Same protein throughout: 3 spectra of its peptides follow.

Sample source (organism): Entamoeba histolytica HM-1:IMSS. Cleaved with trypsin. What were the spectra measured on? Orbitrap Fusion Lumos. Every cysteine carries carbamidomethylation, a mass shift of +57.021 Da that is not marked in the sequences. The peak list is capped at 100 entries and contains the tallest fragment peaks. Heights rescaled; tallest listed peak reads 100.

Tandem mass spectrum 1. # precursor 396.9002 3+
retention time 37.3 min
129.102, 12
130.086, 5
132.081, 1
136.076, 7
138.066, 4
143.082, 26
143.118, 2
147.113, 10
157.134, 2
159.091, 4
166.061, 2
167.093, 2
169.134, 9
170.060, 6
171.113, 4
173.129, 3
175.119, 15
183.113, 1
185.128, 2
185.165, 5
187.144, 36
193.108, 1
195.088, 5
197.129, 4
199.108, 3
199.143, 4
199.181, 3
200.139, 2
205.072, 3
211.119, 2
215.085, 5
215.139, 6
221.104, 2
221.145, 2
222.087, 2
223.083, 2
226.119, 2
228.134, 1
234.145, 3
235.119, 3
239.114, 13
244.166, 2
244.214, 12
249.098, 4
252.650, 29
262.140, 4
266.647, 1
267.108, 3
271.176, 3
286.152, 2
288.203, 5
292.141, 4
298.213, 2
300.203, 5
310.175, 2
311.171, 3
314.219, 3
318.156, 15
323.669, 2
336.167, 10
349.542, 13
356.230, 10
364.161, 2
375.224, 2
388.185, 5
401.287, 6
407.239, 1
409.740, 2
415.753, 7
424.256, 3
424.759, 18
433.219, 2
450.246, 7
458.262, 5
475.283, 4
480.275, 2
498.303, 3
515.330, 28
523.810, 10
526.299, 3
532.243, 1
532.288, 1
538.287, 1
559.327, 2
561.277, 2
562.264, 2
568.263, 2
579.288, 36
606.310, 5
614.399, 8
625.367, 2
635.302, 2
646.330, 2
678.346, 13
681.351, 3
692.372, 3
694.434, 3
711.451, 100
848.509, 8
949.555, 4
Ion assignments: 175.12 (y1 +R), 288.20 (y2 +I), 401.29 (y3 +I), 515.33 (y4 +N), 614.40 (y5 +V), 711.45 (y6 +P), 356.23 (y6++), 848.51 (y7 +H), 424.76 (y7++), 949.56 (y8 +T), 475.28 (y8++), 523.81 (y9++ +P), 349.54 (y9+++), 559.33 (y10++ +A), 143.08 (b2 +AA), 271.18 (y2-NH3), 498.30 (y4-NH3), 311.17 (PVN internal), 318.16 (PTH-H2O internal), 336.17 (PTH internal), 424.26 (PVNI internal), 433.22 (PTHP internal), 532.29 (PTHPV internal), 646.33 (PTHPVN internal)
Match: AAPTHPVNIIR
How sure: very strong, 99%

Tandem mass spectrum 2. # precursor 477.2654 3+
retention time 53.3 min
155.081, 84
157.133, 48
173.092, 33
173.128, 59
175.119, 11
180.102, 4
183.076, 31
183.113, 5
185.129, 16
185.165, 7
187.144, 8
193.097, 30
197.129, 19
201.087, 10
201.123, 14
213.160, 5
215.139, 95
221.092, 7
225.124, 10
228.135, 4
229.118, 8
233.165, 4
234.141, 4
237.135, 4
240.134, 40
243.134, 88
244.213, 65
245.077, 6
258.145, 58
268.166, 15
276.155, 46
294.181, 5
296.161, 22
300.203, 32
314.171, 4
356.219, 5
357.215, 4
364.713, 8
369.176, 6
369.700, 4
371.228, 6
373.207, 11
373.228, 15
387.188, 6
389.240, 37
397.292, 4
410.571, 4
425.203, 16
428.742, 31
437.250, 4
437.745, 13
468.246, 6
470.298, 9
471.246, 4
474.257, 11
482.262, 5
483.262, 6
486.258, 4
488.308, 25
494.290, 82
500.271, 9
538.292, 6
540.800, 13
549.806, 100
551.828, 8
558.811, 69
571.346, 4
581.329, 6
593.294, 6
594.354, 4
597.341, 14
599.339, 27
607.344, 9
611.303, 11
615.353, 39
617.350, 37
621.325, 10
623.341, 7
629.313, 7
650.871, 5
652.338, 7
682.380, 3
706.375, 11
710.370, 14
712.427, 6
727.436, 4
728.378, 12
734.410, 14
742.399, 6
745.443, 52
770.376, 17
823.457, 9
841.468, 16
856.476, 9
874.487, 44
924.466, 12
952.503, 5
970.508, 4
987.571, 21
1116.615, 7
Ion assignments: 276.16 (y2 +EK), 389.24 (y3 +I), 488.31 (y4 +V), 617.35 (y5 +E), 745.44 (y6 +K), 373.23 (y6++), 874.49 (y7 +E), 437.75 (y7++), 987.57 (y8 +L), 494.29 (y8++), 1116.62 (y9 +E), 558.81 (y9++), 615.35 (y10++ +L), 410.57 (y10+++), 650.87 (y11++ +A), 201.09 (b2 +EA), 314.17 (b3 +L), 258.15 (y2-H2O), 371.23 (y3-H2O), 470.30 (y4-H2O), 599.34 (y5-H2O), 727.44 (y6-H2O), 364.71 (y6-NH3++), 856.48 (y7-H2O), 428.74 (y7-H2O++), 549.81 (y9-H2O++), 183.08 (b2-H2O), 296.16 (b3-H2O), 425.20 (b4-H2O), 538.29 (b5-H2O), 924.47 (b8-H2O), 173.09 (a2), 157.13 (AL-CO internal), 185.13 (AL internal), 185.17 (VI-CO internal), 201.12 (EV-CO internal), 213.16 (VI internal), 215.14 (LE-CO internal), 225.12 (LE-H2O internal), 229.12 (EV internal), 243.13 (LE internal), 356.22 (LEL internal), 357.22 (KEV internal), 369.18 (EKE-H2O internal), 387.19 (EKE internal), 471.25 (EVIE internal), 486.26 (EKEV internal), 500.27 (ELEK internal)
Match: EALELEKEVIEK
How sure: very strong, 99%

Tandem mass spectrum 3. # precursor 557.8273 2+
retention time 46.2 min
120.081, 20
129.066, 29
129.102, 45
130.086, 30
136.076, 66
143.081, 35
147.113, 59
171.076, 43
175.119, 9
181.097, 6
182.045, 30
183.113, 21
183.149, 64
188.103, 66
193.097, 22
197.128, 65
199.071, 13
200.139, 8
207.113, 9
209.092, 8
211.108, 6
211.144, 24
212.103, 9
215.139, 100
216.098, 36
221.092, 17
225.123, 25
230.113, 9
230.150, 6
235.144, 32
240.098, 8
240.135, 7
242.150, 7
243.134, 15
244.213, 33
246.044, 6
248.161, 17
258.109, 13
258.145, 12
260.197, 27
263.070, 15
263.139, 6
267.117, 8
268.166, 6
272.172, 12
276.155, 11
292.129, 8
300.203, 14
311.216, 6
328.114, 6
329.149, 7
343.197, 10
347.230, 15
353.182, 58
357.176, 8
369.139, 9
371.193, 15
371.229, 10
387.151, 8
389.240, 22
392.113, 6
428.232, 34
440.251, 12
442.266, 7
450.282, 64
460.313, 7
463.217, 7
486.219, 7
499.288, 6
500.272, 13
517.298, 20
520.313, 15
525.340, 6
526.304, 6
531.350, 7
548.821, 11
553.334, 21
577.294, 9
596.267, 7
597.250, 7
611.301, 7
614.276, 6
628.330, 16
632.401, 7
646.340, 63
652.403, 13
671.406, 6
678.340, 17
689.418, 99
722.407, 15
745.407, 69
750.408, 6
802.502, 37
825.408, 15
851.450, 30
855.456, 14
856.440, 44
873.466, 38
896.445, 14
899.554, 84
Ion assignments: 147.11 (y1 +K), 248.16 (y2 +T), 347.23 (y3 +V), 460.31 (y4 +I), 531.35 (y5 +A), 632.40 (y6 +T), 689.42 (y7 +G), 802.50 (y8 +I), 899.55 (y9 +P), 450.28 (y9++), 216.10 (b2 +NT), 129.10 (y1-H2O), 130.09 (y1-NH3), 230.15 (y2-H2O), 671.41 (y7-H2O), 199.07 (b2-NH3), 750.41 (b8-H2O), 188.10 (a2), 548.82 (precursor-H2O++), 212.10 (GTA-H2O internal), 230.11 (GTA internal), 268.17 (PIG internal), 343.20 (IGTA internal), 440.25 (PIGTA internal), 553.33 (PIGTAI internal)
Match: NTPIGTAIVTK
How sure: very strong, 99%
Another precursor seems to contribute: GYAFTTTAER (2+), giving 175.12 (y1), 221.09 (b2), 292.13 (b3), 577.29 (y5), 678.34 (y6), 825.41 (y7), 896.45 (y8)

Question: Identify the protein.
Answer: Purine nucleoside phosphorylase, putative (EHI_048740, C4M2Y7).

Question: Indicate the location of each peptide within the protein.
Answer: AAPTHPVNIIR (108-118), NTPIGTAIVTK (128-138), EALELEKEVIEK (158-169).

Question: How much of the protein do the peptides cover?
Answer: 11% coverage, from 34 of 320 residues.